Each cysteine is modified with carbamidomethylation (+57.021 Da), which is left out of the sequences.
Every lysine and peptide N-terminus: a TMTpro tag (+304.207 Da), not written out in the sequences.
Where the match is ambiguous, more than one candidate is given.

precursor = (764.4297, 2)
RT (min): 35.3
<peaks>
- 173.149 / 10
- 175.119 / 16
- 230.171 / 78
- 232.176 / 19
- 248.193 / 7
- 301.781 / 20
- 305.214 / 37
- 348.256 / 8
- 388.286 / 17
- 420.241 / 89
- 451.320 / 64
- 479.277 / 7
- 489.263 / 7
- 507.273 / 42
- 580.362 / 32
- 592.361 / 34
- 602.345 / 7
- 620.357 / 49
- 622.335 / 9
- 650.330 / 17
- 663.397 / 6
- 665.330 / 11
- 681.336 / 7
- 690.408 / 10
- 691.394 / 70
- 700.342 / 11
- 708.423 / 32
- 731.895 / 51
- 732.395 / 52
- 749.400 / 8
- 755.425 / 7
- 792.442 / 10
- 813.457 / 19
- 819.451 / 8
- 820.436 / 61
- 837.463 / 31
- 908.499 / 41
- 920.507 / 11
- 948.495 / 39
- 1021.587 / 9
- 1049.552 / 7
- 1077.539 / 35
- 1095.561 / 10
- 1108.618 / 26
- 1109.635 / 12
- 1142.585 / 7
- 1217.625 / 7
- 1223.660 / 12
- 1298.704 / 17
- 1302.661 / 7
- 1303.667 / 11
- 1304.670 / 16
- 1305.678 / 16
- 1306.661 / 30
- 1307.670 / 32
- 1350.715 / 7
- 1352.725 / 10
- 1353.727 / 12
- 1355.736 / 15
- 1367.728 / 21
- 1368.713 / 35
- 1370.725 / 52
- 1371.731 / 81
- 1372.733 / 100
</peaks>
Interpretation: DSIAEQEK
Probability: 0.99
Molecular formula: C53[13C]14H112N12[15N]4O23
Calculated mass: 1526.8437 Da
Precursor mass error: +0.7 ppm
Share of listed intensity explained: 46%
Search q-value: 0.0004
Order not shown by the fragments: none
Peak labels: b1+ = 420.241; b4+ = 691.394; y1+ = 451.320; b5+ = 820.436; b3+ = 620.357; b2+ = 507.273; y5+ = 908.499; b6+ = 948.495; cleaved tag = 305.214; b7+ = 1077.539; a3+ = 592.361; y3+ = 708.423; y2+ = 580.362; y4+ = 837.463; y7+ = 1108.618; y3-H2O+ = 690.408; a5+ = 792.442; y6+ = 1021.587; y4-H2O+ = 819.451; b3-H2O+ = 602.345; a2+ = 479.277; precursor-H2O++ = 755.425; b2-H2O+ = 489.263; a4+ = 663.397

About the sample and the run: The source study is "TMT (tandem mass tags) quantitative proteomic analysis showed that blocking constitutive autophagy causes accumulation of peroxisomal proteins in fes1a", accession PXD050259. The sample under study is from Arabidopsis thaliana. Nine-day-old seedlings were lysed in SDT buffer, digested with trypsin by FASP, and 100 µg peptides per sample were TMT-labelled. The pooled peptides were fractionated and analysed by LC-MS/MS on a Q Exactive HF. Sample details: material: seedlings; medium: MS solid medium. Protease for the digest: trypsin. MS instrument: Q Exactive HF | fragmentation: HCD.